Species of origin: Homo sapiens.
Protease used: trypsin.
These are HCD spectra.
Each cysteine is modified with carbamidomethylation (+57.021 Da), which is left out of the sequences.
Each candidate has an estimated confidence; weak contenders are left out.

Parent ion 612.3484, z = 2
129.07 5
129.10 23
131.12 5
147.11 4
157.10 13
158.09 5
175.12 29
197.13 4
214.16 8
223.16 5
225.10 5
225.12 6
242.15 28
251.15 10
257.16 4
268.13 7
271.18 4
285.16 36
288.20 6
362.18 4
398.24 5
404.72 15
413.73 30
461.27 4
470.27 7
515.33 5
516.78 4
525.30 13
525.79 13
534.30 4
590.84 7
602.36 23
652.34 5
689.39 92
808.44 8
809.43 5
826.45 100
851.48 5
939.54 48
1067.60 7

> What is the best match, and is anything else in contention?
1) (carb)-IQLHSSQVLR [confident]

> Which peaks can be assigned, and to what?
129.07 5 none
129.10 23 a1
131.12 5 none
147.11 4 none
157.10 13 b1
158.09 5 y1-NH3
175.12 29 y1
197.13 4 none
214.16 8 internal QL-CO
223.16 5 internal LH-CO
225.10 5 internal HS
225.12 6 none
242.15 28 internal QL
251.15 10 internal LH
257.16 4 a2
268.13 7 b2-NH3
271.18 4 y2-NH3
285.16 36 b2
288.20 6 y2
362.18 4 none
398.24 5 b3
404.72 15 y7-H2O²⁺
413.73 30 y7²⁺
461.27 4 y8-H2O²⁺
470.27 7 y8²⁺
515.33 5 y4
516.78 4 b9-NH3²⁺
525.30 13 b9²⁺
525.79 13 y9-NH3²⁺
534.30 4 y9²⁺
590.84 7 none
602.36 23 y5
652.34 5 none
689.39 92 y6
808.44 8 y7-H2O
809.43 5 y7-NH3
826.45 100 y7
851.48 5 none
939.54 48 y8
1067.60 7 y9

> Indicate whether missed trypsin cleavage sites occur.
None.

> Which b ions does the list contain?
b1, b2, b3 and b9.

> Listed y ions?
y1, y2, y4, y5, y6, y7, y8 and y9.